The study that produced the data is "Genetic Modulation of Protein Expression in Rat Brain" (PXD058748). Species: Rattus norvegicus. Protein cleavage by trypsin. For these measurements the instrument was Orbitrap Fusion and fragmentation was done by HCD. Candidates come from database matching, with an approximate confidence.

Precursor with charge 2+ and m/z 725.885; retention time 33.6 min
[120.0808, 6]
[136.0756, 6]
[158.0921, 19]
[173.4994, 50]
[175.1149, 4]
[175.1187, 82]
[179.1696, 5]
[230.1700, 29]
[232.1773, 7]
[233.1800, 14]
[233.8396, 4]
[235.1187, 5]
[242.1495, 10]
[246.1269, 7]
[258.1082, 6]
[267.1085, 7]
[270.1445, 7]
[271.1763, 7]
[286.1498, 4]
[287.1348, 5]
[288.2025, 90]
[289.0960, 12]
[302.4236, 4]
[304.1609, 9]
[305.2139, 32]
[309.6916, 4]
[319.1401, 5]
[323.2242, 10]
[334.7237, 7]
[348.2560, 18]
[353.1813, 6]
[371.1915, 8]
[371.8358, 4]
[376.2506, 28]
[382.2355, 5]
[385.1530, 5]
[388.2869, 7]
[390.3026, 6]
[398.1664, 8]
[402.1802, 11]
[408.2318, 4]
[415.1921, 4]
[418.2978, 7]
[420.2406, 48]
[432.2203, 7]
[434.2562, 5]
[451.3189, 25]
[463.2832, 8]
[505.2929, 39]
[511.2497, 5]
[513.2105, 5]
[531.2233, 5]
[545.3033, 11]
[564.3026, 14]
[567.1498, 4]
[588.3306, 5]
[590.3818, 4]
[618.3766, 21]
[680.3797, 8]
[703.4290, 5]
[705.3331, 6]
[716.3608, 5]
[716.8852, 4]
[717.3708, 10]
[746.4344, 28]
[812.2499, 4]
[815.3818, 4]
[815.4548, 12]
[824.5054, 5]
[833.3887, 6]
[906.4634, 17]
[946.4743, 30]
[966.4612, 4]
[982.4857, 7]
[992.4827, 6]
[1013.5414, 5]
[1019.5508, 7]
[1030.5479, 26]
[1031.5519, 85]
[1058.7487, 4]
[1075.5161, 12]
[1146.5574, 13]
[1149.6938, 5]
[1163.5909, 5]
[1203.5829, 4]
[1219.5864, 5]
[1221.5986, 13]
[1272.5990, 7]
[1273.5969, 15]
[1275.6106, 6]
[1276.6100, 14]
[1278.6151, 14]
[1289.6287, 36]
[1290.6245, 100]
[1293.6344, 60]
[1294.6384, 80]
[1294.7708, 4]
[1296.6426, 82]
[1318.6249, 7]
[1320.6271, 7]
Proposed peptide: [+304.2071]-AEIQC[+57.0215]LQER
Assignment confidence: 0.99
Mods: a TMTpro tag on the N-terminus and carbamidomethylation on C5; Chemical formula: C54[13C]7H104N16[15N]2O20S; Matched intensity: 28%; Backbone bonds with an ion: 8 of 8; Precursor neutral mass: 1449.755 Da
Matched peaks: 175.12 -> y_1+ | 304.16 -> y_2+ | 432.22 -> y_3+ | 545.30 -> y_4+ | 705.33 -> y_5+ | 833.39 -> y_6+ | 946.47 -> y_7+ | 1075.52 -> y_8+ | 376.25 -> b_1+ | 505.29 -> b_2+ | 618.38 -> b_3+ | 746.43 -> b_4+ | 906.46 -> b_5+ | 1019.55 -> b_6+ | 158.09 -> y_1-NH3+ | 286.15 -> y_2-H2O+ | 287.13 -> y_2-NH3+ | 415.19 -> y_3-NH3+ | 815.38 -> y_6-H2O+ | 348.26 -> a_1+ | 590.38 -> a_3+ | 716.89 -> parent-H2O++ | 717.37 -> parent-NH3++ | 353.18 -> internal EIQ-H2O | 371.19 -> internal EIQ | 402.18 -> internal IQC[+57.0215] | 531.22 -> internal EIQC[+57.0215] | 305.21 -> cleaved tag